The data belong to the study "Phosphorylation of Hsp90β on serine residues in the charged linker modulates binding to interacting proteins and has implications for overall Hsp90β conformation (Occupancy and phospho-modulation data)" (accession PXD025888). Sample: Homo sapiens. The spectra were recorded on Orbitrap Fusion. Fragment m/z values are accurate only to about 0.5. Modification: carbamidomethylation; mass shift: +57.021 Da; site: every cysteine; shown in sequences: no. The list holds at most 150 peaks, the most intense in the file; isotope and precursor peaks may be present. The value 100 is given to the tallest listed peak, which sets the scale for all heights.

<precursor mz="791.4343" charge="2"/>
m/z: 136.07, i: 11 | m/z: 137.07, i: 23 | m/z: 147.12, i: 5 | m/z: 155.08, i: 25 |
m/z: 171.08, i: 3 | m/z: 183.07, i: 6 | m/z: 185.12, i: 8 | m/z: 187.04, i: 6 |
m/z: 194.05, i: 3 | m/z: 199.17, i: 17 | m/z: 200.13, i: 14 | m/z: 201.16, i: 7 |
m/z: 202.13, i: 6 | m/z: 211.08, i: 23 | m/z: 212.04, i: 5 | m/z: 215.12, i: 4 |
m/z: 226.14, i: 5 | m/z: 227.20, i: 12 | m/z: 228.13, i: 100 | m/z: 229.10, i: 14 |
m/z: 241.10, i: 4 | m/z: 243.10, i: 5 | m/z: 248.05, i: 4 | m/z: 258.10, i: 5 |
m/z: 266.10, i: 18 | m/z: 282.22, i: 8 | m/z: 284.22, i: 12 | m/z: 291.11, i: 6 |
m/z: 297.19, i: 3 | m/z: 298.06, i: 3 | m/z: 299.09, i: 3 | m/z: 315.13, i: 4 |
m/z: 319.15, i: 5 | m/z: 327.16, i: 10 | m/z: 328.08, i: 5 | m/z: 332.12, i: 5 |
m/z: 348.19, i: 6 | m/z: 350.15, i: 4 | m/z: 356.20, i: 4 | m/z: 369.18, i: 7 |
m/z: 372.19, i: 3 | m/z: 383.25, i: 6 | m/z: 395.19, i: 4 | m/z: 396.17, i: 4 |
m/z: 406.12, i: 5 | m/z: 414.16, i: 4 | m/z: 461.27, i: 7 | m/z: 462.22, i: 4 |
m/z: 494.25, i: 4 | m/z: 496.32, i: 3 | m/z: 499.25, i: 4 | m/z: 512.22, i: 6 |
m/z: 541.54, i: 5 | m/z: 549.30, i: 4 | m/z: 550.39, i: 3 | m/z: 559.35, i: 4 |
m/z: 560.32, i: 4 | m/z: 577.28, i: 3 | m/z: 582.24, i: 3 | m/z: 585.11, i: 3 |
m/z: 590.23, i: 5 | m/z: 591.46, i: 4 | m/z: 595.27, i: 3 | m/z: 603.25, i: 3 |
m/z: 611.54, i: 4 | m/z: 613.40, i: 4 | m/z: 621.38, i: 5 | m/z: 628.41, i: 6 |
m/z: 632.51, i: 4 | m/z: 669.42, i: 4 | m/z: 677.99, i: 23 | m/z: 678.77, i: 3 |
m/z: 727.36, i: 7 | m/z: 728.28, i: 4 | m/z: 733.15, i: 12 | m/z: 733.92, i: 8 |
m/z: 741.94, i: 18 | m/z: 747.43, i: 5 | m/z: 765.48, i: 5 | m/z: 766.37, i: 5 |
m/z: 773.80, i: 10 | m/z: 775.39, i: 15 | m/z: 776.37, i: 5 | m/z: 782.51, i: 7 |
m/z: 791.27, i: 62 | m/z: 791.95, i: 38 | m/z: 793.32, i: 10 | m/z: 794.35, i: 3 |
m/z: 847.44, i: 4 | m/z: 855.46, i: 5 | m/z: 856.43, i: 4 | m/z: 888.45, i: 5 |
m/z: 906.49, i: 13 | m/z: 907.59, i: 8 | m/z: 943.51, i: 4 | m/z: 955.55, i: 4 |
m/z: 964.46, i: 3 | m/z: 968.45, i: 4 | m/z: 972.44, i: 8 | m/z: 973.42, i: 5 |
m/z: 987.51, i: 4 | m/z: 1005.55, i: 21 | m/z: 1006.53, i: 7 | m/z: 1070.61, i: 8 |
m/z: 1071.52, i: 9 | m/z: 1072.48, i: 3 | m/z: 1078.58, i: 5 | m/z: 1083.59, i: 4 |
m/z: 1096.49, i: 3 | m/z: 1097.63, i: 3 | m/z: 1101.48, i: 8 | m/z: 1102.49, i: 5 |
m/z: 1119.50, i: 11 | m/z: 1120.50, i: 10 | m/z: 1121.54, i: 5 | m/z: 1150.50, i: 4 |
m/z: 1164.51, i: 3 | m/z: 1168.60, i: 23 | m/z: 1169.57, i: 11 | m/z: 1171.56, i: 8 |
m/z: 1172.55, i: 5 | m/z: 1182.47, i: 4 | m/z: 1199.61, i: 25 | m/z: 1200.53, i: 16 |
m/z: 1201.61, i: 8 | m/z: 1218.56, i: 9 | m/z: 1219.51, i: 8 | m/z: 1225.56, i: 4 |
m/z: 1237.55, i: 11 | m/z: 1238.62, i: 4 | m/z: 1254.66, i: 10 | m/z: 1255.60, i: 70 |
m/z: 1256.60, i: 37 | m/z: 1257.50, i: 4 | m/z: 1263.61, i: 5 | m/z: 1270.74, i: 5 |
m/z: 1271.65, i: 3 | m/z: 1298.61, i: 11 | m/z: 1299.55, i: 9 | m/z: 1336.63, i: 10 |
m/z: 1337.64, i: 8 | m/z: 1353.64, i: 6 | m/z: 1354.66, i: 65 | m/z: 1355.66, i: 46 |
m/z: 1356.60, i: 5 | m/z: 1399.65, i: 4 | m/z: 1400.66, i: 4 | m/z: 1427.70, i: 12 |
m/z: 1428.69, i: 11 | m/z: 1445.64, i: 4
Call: VQVSYVIR[Label:13C(6)15N(4)]DEVEK[Label:13C(6)15N(2)]
Reliability: high, 99%
Runners-up: none in contention
Modified residues: a heavy SILAC label on R8 and a heavy SILAC label on K13
Theoretical neutral mass: 1580.8529 Da
Cleavages seen: 11 of 12
Protein: WD repeat-containing protein 48 (WDR48, Q8TAF3)
Location: 15-27
Neutral mass: 1580.854 Da
Stretches of unproven order: I7-R8
Annotation: b2 (228.13) | y10 (1255.60) | y11 (1354.66) | y11 M+1 (1355.66) | y10 M+1 (1256.60) | b10 (1199.61) | y1 (155.08) | y9 (1168.60) | y1-H2O (137.07) | y11++ (677.99) | b2-NH3 (211.08) | y8 (1005.55) | y2-H2O (266.10) | y12++ (741.94) | b10 M+1 (1200.53) | y6-H2O (775.39) | y7 (906.49) | y2 (284.22) | b12 (1427.70) | b11 (1298.61) | b12 M+1 (1428.69) | y9 M+1 (1169.57) | immonium Y (136.07) | y10-H2O (1237.55) | b3 (327.16) | y11-H2O (1336.63) | b11 M+1 (1299.55) | b9 (1070.61) | y7 M+1 (907.59) | y8 M+1 (1006.53) | y3 (383.25) | y4 (512.22) | y7-H2O (888.45) | b5-NH3 (560.32) | b8 (955.55) | b4 (414.16) | b4-H2O (396.17) | y8-H2O (987.51) | a5 (549.30) | b5-H2O (559.35) | b5 (577.28) | a3 (299.09)